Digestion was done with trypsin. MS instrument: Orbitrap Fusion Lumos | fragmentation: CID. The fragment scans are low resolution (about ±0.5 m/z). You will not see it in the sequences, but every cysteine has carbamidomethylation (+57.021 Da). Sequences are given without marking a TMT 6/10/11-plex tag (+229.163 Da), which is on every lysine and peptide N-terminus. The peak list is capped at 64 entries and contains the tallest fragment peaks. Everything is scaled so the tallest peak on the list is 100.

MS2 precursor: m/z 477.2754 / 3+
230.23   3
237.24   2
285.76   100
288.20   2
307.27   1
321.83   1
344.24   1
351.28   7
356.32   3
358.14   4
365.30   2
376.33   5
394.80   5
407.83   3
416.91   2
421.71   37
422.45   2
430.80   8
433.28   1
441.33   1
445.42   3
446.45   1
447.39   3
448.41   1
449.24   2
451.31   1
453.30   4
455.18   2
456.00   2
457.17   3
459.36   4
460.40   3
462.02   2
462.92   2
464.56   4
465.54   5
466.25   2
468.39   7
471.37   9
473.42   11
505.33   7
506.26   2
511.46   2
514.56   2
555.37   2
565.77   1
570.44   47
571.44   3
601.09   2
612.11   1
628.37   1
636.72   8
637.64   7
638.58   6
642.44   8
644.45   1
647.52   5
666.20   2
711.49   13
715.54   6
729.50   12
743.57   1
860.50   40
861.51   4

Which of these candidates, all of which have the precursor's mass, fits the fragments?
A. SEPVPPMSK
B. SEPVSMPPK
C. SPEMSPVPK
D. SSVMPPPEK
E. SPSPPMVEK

(B)
Matching b and y ions: 5 for A, 11 for B, 3 for C, 3 for D and 4 for E.

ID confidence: 0.99
Peak identities: 237.24 [y2++]; 285.76 [y3++]; 351.28 [y4++]; 365.30 [b5++]; 376.33 [y1+]; 394.80 [y5++]; 421.71 [b6-H2O++]; 430.80 [b6++]; 471.37 [parent-H2O+++]; 473.42 [y2+]; 570.44 [y3+]; 571.44 [y3+ 13C]; 642.44 [b4+]; 711.49 [b5-H2O+]; 729.50 [b5+]; 860.50 [b6+]; 861.51 [b6+ 13C]